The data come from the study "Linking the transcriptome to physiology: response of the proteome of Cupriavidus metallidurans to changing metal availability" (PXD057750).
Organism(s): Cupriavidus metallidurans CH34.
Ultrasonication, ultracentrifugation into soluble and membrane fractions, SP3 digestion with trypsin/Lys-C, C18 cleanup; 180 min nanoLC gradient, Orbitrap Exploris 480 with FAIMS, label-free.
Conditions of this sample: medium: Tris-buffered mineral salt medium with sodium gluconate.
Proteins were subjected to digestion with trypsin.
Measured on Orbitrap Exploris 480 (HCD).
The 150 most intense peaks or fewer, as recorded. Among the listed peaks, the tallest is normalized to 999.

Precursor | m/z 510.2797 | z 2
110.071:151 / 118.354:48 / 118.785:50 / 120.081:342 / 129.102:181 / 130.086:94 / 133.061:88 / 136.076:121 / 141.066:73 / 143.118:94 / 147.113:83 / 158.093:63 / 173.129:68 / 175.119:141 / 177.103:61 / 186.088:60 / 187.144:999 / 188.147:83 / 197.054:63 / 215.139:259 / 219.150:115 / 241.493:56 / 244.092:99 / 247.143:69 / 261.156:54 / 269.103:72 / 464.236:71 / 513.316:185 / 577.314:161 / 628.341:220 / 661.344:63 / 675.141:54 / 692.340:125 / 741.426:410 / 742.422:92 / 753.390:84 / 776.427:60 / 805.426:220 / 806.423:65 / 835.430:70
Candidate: TIIDIM(ox)AAR
ID confidence: secure, 99%
Precursor mass error: -3.2 ppm
Matched intensity: 54%
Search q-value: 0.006
Protein match: Phosphoglycerate kinase (pgk2, Q1LR39)
Taxon: Cupriavidus metallidurans
Observed mass: 1018.545 Da
Residues whose order the peaks leave open: T1-I2, I5-A8
Peaks accounted for:
158.093 → y1-NH3
175.119 → y1
187.144 → a2
188.147 → a2 isotope
215.139 → b2
513.316 → y5-CH4SO
577.314 → y5
628.341 → y6-CH4SO
692.340 → y6
741.426 → y7-CH4SO
805.426 → y7
806.423 → y7 isotope